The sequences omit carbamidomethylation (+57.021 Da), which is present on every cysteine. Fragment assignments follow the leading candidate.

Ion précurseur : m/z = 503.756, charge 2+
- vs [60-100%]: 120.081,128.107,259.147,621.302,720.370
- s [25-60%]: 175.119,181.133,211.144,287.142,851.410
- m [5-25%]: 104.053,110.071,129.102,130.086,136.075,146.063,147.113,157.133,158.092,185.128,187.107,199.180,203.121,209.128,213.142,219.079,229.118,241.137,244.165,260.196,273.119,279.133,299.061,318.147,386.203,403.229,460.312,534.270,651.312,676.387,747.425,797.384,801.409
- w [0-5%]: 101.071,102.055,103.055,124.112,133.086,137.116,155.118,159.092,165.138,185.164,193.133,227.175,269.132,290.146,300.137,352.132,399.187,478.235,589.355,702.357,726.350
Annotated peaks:
| m/z | ion |
|---|---|
| 175.12 | y1 +R |
| 290.15 | y2 +D |
| 403.23 | y3 +L |
| 534.27 | y4 +M |
| 621.30 | y5 +S |
| 720.37 | y6 +V |
| 851.41 | y7 +M |
| 287.14 | b2 +[Acetyl]-LM |
| 158.09 | y1-NH3 |
| 273.12 | y2-NH3 |
| 702.36 | y6-H2O |
| 269.13 | b2-H2O |
| 128.11 | a1 |
| 259.15 | a2 |
| 187.11 | internal VS |
| 219.08 | internal SM |
| 229.12 | internal LD |
| 300.14 | internal MVS-H2O |
| 318.15 | internal MVS |
| 104.05 | immonium M |
Suggested sequence: [Acetyl]-LMVSMLDR
Estimated probability: 99%
Modified residues: acetylation on the N-terminus | Theoretical neutral mass: 1005.4987 Da | Matched intensity: 53% | Organism: Homo sapiens | Precursor neutral mass: 1005.497 Da

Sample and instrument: Material from Homo sapiens was analysed. Cleaved with trypsin. MS/MS fragmentation: HCD.